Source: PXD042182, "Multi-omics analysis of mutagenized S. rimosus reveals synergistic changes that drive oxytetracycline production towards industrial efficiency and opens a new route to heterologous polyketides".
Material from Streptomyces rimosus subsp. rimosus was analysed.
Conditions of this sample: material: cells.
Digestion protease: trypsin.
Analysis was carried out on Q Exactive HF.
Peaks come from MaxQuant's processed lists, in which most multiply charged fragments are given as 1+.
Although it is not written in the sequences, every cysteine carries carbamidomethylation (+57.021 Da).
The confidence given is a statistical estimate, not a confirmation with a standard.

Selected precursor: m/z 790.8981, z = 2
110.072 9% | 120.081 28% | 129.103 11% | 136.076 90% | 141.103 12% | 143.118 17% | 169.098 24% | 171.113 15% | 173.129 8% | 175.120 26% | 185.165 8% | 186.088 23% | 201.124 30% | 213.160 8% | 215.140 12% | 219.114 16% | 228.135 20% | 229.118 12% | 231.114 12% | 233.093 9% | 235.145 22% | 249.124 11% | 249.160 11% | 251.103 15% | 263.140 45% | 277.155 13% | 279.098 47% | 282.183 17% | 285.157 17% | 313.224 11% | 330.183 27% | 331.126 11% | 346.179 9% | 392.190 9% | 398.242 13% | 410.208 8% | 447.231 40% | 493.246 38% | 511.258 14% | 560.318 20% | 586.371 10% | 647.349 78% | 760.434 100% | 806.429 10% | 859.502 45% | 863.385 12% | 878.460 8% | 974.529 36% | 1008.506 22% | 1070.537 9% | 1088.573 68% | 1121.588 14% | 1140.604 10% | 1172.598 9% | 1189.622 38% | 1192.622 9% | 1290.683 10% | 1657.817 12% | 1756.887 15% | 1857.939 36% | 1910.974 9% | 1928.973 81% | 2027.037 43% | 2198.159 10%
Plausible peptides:
1. YDLTNDVLSLGQSR: 99%
Mods: none
Chemical formula: C67H109N19O25
Calculated mass: 1579.7842 Da
Error: -1.6 ppm
Bonds covered: 10 of 13
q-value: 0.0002
Source protein: Demethylmenaquinone methyltransferase (ubiE3, A0ABY3Z3B0)
Location: 9-22
Stretches of unproven order: Y1-D2, G11-S13
Marked peaks:
- imm(Y), 136.076
- int. LG-CO, 143.118
- int. LG, 171.113
- int. LS-CO, 173.129
- y1, 175.120
- int. VL-CO, 185.165
- int. GQ, 186.088
- int. LS, 201.124
- int. VL, 213.160
- int. LT, 215.140
- int. DL, 229.118
- a2, 251.103
- b2, 279.098
- int. TND, 331.126
- y4, 447.231
- y5, 560.318
- y6, 647.349
- y7, 760.434
- y8, 859.502
- y9, 974.529
- y10, 1088.573
- y11-NH3, 1172.598
- y11, 1189.622